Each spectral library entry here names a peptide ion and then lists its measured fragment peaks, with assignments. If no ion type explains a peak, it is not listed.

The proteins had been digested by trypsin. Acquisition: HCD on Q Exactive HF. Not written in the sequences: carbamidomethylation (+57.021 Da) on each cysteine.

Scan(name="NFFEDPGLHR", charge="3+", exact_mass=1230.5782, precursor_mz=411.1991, masses=[110.07, 120.08, 175.12, 234.12, 290.17, 312.18, 347.68, 392.15, 403.20, 409.19, 425.26, 482.29, 550.76, 579.34, 823.41], heights=[3, 100, 16, 29, 58, 9, 4, 4, 5, 2, 4, 24, 4, 40, 4], ion=["H immonium", "F immonium", "y1", "a2", "y5 2+", "y2", "y6 2+", "int(FED)", "y7-H2O 2+", "b3", "y3", "y4", "y9-NH3 2+", "y5", "y7"])
ID confidence: near certain

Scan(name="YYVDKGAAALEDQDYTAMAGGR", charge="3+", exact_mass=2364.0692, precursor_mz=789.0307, masses=[101.07, 102.06, 136.08, 173.09, 175.12, 185.13, 215.14, 232.14, 243.13, 244.09, 244.13, 271.14, 289.16, 299.14, 327.13, 358.16, 359.12, 360.20, 426.20, 470.23, 488.16, 491.24, 526.24, 541.23, 562.28, 663.32, 797.38, 826.39, 868.42, 939.46, 941.41, 1019.97, 1052.55, 1069.47, 1167.47, 1181.58, 1184.50, 1313.53], heights=[3, 5, 81, 3, 5, 3, 3, 4, 6, 24, 2, 4, 50, 82, 61, 5, 19, 57, 10, 3, 10, 64, 5, 4, 85, 100, 12, 63, 16, 43, 65, 5, 29, 16, 5, 11, 31, 12], ion=["Q immonium", "E immonium", "Y immonium", "int(TA)", "y1", "int(AL)", "int(LE-CO)", "y2", "int(LE)", "int(DQ)", "int(DK)", "int(GAAA)", "y3", "a2", "b2", "int(LED)", "int(DQD)", "y4", "b3", "b9 2+", "int(EDQD)", "y5", "y10-H2O 2+", "b4", "y6", "y7", "b7", "y8", "b8", "b9", "y9", "y20 2+", "b10", "y10", "y11-NH3", "b11", "y11", "y12"])
ID confidence: near certain

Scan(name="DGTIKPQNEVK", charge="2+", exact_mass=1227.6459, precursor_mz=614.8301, masses=[102.05, 129.10, 130.09, 147.11, 226.12, 242.18, 244.09, 246.11, 246.18, 256.09, 274.10, 359.19, 369.17, 387.18, 421.74, 469.20, 483.23, 489.26, 548.30, 557.31, 568.27, 605.82, 606.31, 714.38, 842.48, 955.54, 983.48, 1082.54], heights=[5, 65, 21, 39, 7, 14, 4, 5, 44, 34, 68, 4, 24, 18, 7, 8, 7, 4, 5, 33, 7, 6, 15, 100, 38, 8, 31, 7], ion=["E immonium", "y1-H2O", "y1-NH3", "y1", "int(PQ)", "int(IK)", "int(NE)", "a3", "y2", "b3-H2O", "b3", "a4", "b4-H2O", "b4", "y7 2+", "int(PQNE)", "b9-H2O 2+", "y4", "y10-H2O 2+", "y10 2+", "int(PQNEV)", "prec-H2O 2+", "prec-NH3 2+", "y6", "y7", "y8", "b9", "b10"])
ID confidence: near certain

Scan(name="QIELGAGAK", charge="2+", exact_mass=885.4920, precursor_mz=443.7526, masses=[101.07, 102.06, 129.07, 129.10, 130.09, 143.12, 147.11, 171.11, 200.14, 201.12, 214.15, 215.14, 218.15, 224.14, 225.12, 242.15, 243.13, 257.12, 258.66, 275.17, 346.21, 353.18, 354.16, 403.23, 434.75, 466.27, 467.25, 516.31, 523.29, 594.32, 627.35, 645.36, 651.34, 722.38, 758.44], heights=[3, 19, 14, 30, 15, 8, 32, 3, 3, 4, 33, 3, 16, 14, 27, 6, 3, 4, 2, 26, 13, 14, 15, 83, 100, 3, 2, 50, 7, 2, 16, 65, 12, 7, 6], ion=["a1", "E immonium", "int(GA)", "y1-H2O", "y1-NH3", "int(LG-CO)", "y1", "int(LG)", "y2-H2O", "y2-NH3", "a2", "int(IE-CO)", "y2", "b2-H2O", "b2-NH3", "b2", "int(IE)", "int(GAGA)", "y6 2+", "y3", "y4", "b3-H2O", "b3-NH3", "y5", "prec-H2O 2+", "b4-H2O", "b4-NH3", "y6", "b5-H2O", "b6-H2O", "y7-H2O", "y7", "b7-H2O", "b8-H2O", "y8"])
ID confidence: near certain

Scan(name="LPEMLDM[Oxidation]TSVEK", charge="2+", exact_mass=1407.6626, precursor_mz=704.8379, masses=[102.06, 129.10, 147.11, 183.15, 211.14, 258.14, 276.15, 340.19, 616.30, 648.30, 1069.48, 1134.53, 1198.52], heights=[11, 18, 44, 42, 24, 20, 19, 16, 40, 100, 18, 15, 44], ion=["E immonium", "y1-H2O", "y1", "a2", "b2", "y2-H2O", "y2", "b3", "y11-CH4SO 2+", "y11 2+", "y9", "y10-CH4SO", "y10"])
ID confidence: very likely

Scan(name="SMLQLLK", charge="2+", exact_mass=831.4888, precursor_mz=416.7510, masses=[101.07, 129.10, 130.09, 147.11, 191.08, 219.08, 260.20, 373.28, 483.33, 484.31, 501.34, 614.42, 745.46], heights=[6, 25, 14, 31, 84, 32, 18, 22, 4, 5, 23, 100, 4], ion=["Q immonium", "y1-H2O", "y1-NH3", "y1", "a2", "b2", "y2", "y3", "y4-H2O", "y4-NH3", "y4", "y5", "y6"])
ID confidence: near certain